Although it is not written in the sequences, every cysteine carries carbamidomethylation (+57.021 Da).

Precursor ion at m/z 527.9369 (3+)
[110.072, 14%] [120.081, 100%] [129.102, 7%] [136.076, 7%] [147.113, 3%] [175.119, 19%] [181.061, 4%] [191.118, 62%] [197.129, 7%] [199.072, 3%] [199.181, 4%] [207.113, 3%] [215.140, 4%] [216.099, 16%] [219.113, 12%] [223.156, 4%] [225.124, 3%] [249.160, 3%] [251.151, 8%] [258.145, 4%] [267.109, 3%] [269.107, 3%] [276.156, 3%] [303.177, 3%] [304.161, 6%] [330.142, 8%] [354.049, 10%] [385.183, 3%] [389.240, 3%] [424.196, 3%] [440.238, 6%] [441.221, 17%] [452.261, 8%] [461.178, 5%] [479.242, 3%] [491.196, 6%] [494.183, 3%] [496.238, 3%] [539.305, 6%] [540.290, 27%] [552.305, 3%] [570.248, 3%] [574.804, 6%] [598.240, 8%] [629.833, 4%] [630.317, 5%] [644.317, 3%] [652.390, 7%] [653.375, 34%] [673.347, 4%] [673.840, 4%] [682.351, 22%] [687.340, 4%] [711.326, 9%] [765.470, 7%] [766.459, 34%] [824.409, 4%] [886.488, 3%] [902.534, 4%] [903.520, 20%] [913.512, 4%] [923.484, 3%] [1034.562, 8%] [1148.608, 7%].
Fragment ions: 175.119 -> y1+, 304.161 -> y2+, 441.221 -> y3+, 540.290 -> y4+, 653.375 -> y5+, 766.459 -> y6+, 903.520 -> y7+, 452.261 -> y7++, 1034.562 -> y8+, 1148.608 -> y9+, 574.804 -> y9++, 682.351 -> y11++, 219.113 -> b2+, 424.196 -> y3-NH3+, 886.488 -> y7-NH3+, 630.317 -> y10-NH3++, 673.347 -> y11-H2O++, 673.840 -> y11-NH3++, 191.118 -> a2+, 216.099 -> internal-SQ, 223.156 -> internal-HL-CO, 251.151 -> internal-HL, 267.109 -> internal-HQ(+0.98), 269.107 -> internal-MH, 330.142 -> internal-SQN, 496.238 -> internal-NMHL, 110.072 -> Imm-H, 120.081 -> Imm-F
Call: AFSQNMHLIVHQ(+0.98)R 0.99
Molecular formula: C69H108N22O19S | Error: +0.4 ppm | Cleavages seen: 10 of 12 | Source protein: Endothelial zinc finger protein induced by tumor necrosis factor alpha (ZNF71, Q9NQZ8) | Species: Homo sapiens | Precursor neutral mass: 1580.789 Da

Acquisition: The sample originates from Homo sapiens. Proteins were digested with trypsin. The experiment used HCD for fragmentation.